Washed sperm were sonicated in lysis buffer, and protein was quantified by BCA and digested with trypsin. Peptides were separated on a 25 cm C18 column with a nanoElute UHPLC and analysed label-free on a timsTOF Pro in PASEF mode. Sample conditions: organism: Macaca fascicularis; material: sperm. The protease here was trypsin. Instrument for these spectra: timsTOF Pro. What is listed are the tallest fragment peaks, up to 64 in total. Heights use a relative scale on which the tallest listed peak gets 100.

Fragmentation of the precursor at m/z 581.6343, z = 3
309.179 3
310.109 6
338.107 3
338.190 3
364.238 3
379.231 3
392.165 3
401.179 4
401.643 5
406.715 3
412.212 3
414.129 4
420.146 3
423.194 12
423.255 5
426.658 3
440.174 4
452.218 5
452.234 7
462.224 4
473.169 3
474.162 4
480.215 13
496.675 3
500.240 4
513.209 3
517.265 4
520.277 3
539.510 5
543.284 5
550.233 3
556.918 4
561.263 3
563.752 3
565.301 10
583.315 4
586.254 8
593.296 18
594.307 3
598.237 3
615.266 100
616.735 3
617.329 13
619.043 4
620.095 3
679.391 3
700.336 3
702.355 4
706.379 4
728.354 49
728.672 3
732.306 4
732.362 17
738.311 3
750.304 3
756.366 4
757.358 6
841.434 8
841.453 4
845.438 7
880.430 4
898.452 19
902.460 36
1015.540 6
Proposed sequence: RDEVDILGLDGHIYK
How sure: confident, 99%
Mods: none; Error: -10.8 ppm; Share of listed intensity explained: 61%
Annotation:
309.179: y5++
310.109: int. DGH
401.179: b3+
412.212: b7-H2O++
423.194: int. LDGH
423.255: y3+
500.240: b4+
543.284: y4-NH3+
598.237: b5-NH3+
615.266: b5+
617.329: y5+
728.354: b6+
732.362: y6+
841.434: b7+
845.438: y7+
880.430: b8-H2O+
898.452: b8+
902.460: y8+
1015.540: y9+